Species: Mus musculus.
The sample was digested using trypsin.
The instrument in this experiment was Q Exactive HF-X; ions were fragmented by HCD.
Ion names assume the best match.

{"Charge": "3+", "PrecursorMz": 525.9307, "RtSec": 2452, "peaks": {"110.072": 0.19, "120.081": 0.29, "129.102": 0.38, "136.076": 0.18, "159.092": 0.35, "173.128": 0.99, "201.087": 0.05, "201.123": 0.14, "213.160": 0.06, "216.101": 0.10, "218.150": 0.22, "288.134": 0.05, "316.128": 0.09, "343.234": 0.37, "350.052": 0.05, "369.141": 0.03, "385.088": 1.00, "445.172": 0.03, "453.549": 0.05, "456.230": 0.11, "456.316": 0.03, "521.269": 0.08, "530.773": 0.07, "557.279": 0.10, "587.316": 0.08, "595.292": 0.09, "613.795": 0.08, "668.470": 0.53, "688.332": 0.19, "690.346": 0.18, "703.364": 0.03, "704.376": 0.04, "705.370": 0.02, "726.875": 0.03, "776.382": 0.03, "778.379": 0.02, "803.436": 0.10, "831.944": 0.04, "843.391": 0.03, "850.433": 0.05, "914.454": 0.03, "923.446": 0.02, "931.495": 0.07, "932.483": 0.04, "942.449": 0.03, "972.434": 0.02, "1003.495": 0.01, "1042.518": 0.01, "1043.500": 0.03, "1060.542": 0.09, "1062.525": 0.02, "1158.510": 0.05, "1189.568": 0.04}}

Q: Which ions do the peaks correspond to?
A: 218.150 y2 +AK, 690.346 y6, 803.436 y7 +I, 931.495 y8 +Q, 1060.542 y9 +E, 530.773 y9²⁺, 1189.568 y10 +E, 595.292 y10²⁺, 688.332 y11²⁺ +W, 201.123 b2 +SI, 129.102 y1-H2O, 1042.518 y9-H2O, 1043.500 y9-NH3, 613.795 b10-NH3²⁺, 173.128 a2, 445.172 int(WEE), 159.092 W immonium

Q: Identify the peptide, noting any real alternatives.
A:
- SIWEEQINSRDAK - firm

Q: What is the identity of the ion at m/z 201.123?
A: The peak at m/z 201.123 is the ion b2, which here means the first 2 residues (SI), charge 1+.